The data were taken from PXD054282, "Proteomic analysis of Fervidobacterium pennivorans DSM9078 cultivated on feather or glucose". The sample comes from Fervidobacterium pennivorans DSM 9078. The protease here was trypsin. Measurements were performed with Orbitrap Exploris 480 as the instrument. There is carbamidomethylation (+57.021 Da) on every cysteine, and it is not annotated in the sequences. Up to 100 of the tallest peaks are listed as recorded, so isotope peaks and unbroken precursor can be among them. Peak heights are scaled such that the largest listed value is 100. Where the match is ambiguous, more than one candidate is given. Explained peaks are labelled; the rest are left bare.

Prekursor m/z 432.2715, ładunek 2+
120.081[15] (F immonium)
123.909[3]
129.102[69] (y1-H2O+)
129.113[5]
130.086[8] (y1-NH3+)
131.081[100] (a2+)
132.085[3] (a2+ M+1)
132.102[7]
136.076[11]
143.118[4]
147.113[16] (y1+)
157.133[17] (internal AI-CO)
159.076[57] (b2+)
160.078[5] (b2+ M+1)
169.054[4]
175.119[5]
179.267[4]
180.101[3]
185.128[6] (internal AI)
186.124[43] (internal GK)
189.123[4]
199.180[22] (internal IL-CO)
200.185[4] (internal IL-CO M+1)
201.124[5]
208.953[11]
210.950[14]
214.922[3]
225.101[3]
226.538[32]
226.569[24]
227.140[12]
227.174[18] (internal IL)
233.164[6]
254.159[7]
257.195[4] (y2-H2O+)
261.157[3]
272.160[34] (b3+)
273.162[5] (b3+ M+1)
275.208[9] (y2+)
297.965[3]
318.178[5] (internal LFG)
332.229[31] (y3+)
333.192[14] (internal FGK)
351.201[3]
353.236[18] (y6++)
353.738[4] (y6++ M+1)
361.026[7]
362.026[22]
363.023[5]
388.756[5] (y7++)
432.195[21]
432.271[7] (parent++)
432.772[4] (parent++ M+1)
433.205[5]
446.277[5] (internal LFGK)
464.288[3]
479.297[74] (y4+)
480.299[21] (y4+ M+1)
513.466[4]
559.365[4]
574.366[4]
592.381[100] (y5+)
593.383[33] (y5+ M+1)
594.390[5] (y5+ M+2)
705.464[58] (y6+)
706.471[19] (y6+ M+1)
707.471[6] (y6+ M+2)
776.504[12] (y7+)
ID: SAILFGKK - 0.99
Elemental formula: C41H70N10O10
Calculated monoisotopic mass: 862.5276 Da
Backbone bonds with an ion: 7 of 7
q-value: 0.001
Species: Fervidobacterium pennivorans
Measured neutral mass: 862.528 Da
Order not shown by the fragments: none